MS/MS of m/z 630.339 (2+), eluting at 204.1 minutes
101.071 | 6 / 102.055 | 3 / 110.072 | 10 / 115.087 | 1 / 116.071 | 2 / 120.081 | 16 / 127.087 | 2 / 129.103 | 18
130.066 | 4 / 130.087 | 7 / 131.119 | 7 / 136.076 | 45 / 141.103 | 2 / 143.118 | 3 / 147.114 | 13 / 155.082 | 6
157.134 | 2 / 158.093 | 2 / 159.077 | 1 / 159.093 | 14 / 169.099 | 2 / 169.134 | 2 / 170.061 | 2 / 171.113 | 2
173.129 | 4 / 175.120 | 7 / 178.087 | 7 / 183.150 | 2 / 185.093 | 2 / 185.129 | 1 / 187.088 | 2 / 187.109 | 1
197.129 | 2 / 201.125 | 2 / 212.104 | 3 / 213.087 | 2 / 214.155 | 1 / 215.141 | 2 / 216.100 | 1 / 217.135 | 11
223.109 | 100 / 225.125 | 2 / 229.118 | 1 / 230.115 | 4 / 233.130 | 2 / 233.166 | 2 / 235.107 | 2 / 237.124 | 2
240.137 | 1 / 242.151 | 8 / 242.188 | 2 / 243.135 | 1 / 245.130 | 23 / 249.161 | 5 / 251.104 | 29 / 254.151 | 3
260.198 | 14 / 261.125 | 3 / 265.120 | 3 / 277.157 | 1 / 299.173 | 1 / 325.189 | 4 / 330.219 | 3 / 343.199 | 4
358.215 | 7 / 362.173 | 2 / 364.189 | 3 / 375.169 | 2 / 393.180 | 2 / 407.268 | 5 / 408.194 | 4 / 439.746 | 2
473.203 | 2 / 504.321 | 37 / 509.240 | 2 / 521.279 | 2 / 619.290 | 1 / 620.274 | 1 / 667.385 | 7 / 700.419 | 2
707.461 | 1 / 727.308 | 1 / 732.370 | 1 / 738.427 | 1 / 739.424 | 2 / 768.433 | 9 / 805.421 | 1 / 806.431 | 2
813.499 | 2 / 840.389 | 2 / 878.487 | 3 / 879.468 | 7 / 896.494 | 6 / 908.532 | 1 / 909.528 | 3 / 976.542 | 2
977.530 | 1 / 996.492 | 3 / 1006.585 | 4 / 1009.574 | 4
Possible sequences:
  SYLQTYPFIK, probability 0.99
Modifications: none | Elemental formula: C62H90N12O16 | Monoisotopic mass: 1258.6598 Da | Bond coverage: 8 of 9 | Observed mass: 1258.663 Da
Fragment matches:
| m/z | ion |
|---|---|
| 101.07 | Q immonium |
| 120.08 | F immonium |
| 129.10 | y1-H2O |
| 130.09 | y1-NH3 |
| 136.08 | Y immonium |
| 147.11 | y1 |
| 212.10 | int(QT-H2O) |
| 214.16 | int(LQ-CO) |
| 217.14 | int(PF-CO) |
| 223.11 | a2 |
| 230.12 | int(QT) |
| 233.13 | int(YP-CO) |
| 237.12 | int(TY-CO) |
| 242.15 | int(LQ) |
| 242.19 | y2-H2O |
| 245.13 | int(PF) |
| 249.16 | int(YL-CO) |
| 251.10 | b2 |
| 260.20 | y2 |
| 261.13 | int(YP) |
| 265.12 | int(TY) |
| 277.16 | int(YL) |
| 325.19 | int(LQT-H2O) |
| 343.20 | int(LQT) |
| 358.22 | int(PFI) |
| 362.17 | int(TYP) |
| 364.19 | b3 |
| 375.17 | int(QTY-H2O) |
| 393.18 | int(QTY) |
| 407.27 | y3 |
| 408.19 | int(YPF) |
| 439.75 | y7-H2O++ |
| 504.32 | y4 |
| 509.24 | int(TYPF) |
| 521.28 | int(YPFI) |
| 667.39 | y5 |
| 768.43 | y6 |
| 878.49 | y7-H2O |
| 879.47 | y7-NH3 |
| 896.49 | y7 |
| 1009.57 | y8 |

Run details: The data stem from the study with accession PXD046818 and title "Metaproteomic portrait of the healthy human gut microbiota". Proteins were cut into peptides with trypsin. Recorded with HCD fragmentation (instrument: orbitrap).